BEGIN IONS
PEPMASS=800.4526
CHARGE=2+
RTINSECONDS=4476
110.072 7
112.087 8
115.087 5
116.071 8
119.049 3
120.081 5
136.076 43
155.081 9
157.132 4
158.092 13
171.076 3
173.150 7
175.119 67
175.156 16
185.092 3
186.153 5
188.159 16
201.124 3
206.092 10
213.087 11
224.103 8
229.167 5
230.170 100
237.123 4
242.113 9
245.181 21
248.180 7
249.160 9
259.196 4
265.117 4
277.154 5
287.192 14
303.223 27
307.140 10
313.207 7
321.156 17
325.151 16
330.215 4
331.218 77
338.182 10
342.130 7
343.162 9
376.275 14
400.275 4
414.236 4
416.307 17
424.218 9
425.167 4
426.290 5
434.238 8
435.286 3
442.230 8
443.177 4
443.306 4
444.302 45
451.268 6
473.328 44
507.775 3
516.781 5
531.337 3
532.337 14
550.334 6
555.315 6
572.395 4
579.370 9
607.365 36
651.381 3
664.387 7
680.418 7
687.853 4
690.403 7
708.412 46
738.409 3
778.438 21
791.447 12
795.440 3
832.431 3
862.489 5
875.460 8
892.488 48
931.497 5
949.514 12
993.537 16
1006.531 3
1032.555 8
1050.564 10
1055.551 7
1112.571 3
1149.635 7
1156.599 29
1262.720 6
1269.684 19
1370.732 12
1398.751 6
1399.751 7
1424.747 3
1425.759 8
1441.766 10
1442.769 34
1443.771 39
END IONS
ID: [TMT6plex]-TIYTPGSTVLYR
How sure: high, 99%
Mods: a TMT 6/10/11-plex tag on the N-terminus
Precursor error: +2.2 ppm
Cleavages seen: 11 of 11
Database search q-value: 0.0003
Protein: Complement C3 (C3, Q2UVX4)
Residues: 136-147
Measured neutral mass: 1598.891 Da
Matched peaks:
175.119 → y1 +R
338.182 → y2 +Y
451.268 → y3 +L
550.334 → y4 +V
651.381 → y5 +T
738.409 → y6 +S
795.440 → y7 +G
892.488 → y8 +P
993.537 → y9 +T
1156.599 → y10 +Y
1269.684 → y11 +I
331.218 → b1 +[TMT6plex]-T
444.302 → b2 +I
607.365 → b3 +Y
708.412 → b4 +T
862.489 → b6 +PG
949.514 → b7 +S
1050.564 → b8 +T
1149.635 → b9 +V
1262.720 → b10 +L
158.092 → y1-NH3
321.156 → y2-NH3
434.238 → y3-NH3
875.460 → y8-NH3
426.290 → b2-H2O
690.403 → b4-H2O
1032.555 → b8-H2O
303.223 → a1
416.307 → a2
579.370 → a3
680.418 → a4
791.447 → precursor-H2O 2+
155.081 → int(PG)
201.124 → int(TV)
224.103 → int(PGS-H2O)
237.123 → int(YT-CO)
242.113 → int(PGS)
249.160 → int(IY-CO)
265.117 → int(YT)
277.154 → int(IY)
343.162 → int(TPGS)
442.230 → int(PGSTV)
555.315 → int(PGSTVL)
112.087 → imm R-NH3
136.076 → imm Y
230.170 → whole tag

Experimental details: This sample is of Bos taurus origin. Naturally occurring bovine mastitis was studied by quantifying milk and serum proteome changes in healthy cows, cows with subclinical mastitis and cows with clinical mastitis. Samples from individual cows were TMT sixplex labelled together with a pooled internal standard and analysed by shotgun LC-MS/MS; these runs are the serum sets. The sample: material: serum. The proteins were cleaved with trypsin. Instrument used: Q Exactive.